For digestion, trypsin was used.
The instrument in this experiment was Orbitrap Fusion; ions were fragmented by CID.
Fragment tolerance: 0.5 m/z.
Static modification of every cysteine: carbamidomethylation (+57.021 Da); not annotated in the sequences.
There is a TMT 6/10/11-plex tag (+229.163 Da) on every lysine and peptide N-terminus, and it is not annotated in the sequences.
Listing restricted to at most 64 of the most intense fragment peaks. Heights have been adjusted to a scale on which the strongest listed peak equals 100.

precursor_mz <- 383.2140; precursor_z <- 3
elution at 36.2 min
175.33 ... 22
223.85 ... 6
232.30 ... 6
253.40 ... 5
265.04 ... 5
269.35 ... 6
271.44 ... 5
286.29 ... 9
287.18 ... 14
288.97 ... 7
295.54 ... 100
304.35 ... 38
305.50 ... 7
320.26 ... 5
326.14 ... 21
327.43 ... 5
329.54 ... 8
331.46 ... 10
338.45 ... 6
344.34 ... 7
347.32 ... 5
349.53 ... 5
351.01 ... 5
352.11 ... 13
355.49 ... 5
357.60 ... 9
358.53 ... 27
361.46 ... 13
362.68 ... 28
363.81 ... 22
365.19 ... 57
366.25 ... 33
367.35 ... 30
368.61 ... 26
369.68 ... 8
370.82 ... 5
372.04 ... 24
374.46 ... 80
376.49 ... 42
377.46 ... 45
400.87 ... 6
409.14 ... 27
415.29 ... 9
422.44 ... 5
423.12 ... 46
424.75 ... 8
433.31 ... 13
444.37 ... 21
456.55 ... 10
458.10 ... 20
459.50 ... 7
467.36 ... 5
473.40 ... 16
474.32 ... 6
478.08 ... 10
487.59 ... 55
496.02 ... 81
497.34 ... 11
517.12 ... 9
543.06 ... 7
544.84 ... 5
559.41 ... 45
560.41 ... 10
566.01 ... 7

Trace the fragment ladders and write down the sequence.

The precursor appears at m/z 383.2140 with charge 3+; its neutral mass is 1146.620 Da.

Beginning at water plus a proton (19.018), read the y ions from the C-terminus:
y1 175.33: +156.31 = R
y2 304.35: +129.02 = E
y3 433.31: +128.96 = E
From the last y ion to the intact peptide (MH+): 714.32 = a gap consistent with K(+229.16) + Q, after taking off the terminal +229.16

b series, N-terminal end first, starting from the mass of a proton (1.007):
b1 331.46: +330.45 = T with the terminal +229.16
b2 444.37: +112.91 = L/I
b3 559.41: +115.04 = D

Joining the ladders at b 559.41 and y 433.31: 155.91 = R

The sequence assigned to this spectrum is TLDREER, and its computed mass is 1146.620 Da. The mass differences alone cannot distinguish L from I.

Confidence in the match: 95%
Interpreted peaks: y(4)++ 295.54, b(6)++ 487.59, b(5)++ 423.12, parent-H2O+++ 377.46, b(3) 559.41, y(2) 304.35, b(4)++ 358.53, y(1) 175.33, b(2) 444.37, y(3) 433.31, b(3) isotope 560.41, b(1) 331.46, y(2)-H2O or y(4)-H2O++ 286.29, y(3)-H2O 415.29